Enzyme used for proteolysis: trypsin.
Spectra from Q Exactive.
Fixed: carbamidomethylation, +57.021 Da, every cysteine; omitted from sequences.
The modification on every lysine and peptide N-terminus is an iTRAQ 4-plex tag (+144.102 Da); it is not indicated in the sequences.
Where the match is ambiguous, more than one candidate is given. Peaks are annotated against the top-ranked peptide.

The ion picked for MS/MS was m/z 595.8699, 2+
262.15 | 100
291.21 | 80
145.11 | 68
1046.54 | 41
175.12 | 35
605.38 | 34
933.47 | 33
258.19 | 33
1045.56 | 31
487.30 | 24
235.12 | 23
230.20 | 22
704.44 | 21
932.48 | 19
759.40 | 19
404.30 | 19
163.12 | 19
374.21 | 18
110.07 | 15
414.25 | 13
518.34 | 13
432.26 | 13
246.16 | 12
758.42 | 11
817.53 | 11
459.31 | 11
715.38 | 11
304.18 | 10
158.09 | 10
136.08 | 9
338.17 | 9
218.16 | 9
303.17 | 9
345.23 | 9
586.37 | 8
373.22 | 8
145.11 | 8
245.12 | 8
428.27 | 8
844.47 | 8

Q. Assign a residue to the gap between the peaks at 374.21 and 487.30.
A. The interval measures 113.09 and matches leucine or isoleucine (L/I), residue mass 113.08.

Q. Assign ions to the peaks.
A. 291.21 [y1], 404.30 [y2], 518.34 [y3], 605.38 [y4], 704.44 [y5], 817.53 [y6], 246.16 [b1], 374.21 [b2], 487.30 [b3], 586.37 [b4], 218.16 [a1], 459.31 [a3], 145.11 [tag ion]

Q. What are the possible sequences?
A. TQLVSNLK
ID confidence: very strong

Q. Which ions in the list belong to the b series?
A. b1, b2, b3 and b4.

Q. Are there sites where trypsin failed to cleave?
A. No site was missed.